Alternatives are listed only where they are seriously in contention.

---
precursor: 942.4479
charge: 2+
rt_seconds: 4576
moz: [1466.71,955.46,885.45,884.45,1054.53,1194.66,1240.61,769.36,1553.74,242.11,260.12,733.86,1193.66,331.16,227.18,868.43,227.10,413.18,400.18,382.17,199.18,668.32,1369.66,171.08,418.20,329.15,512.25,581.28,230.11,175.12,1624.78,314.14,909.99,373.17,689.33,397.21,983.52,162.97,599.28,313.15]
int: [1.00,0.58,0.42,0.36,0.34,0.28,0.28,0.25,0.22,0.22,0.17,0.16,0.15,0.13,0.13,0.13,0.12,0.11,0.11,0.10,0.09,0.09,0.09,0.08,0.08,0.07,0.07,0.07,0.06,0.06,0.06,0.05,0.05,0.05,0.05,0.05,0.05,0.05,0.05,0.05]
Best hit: STAASPEWVSVTSYGWR, probability 99%
Precursor error: -2.0 ppm | Bond coverage: 12 of 16 | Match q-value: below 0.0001 | Protein's organism: Paracoccus denitrificans | Observed mass: 1882.881 Da
Assignments:
* 171.08 = b2-H2O
* 175.12 = y1
* 227.10 = internal PE
* 230.11 = internal AAS
* 242.11 = b3-H2O
* 260.12 = b3
* 313.15 = b4-H2O
* 314.14 = internal SPE
* 331.16 = b4
* 400.18 = b5-H2O
* 413.18 = internal PEW
* 418.20 = b5
* 512.25 = internal PEWV
* 581.28 = y4
* 599.28 = internal PEWVS
* 668.32 = y5
* 733.86 = y12^2
* 769.36 = y6
* 868.43 = y7
* 955.46 = y8
* 1054.53 = y9
* 1240.61 = y10
* 1369.66 = y11
* 1553.74 = y13
* 1624.78 = y14
Another precursor seems to contribute: ILAEDM(ox)PLVPVYQYSK, charge 2, m/z 941.49; its peaks: b2 227.18, y3 397.21, y7 884.45, y8 983.52, y10 1193.66

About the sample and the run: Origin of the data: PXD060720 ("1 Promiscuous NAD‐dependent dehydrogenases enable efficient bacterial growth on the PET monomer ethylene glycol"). The sample derives from Paracoccus denitrificans SD1. Sample conditions: material: cells. Digestion was done with trypsin. Fragment spectra were generated by HCD and measured on Orbitrap Exploris 480.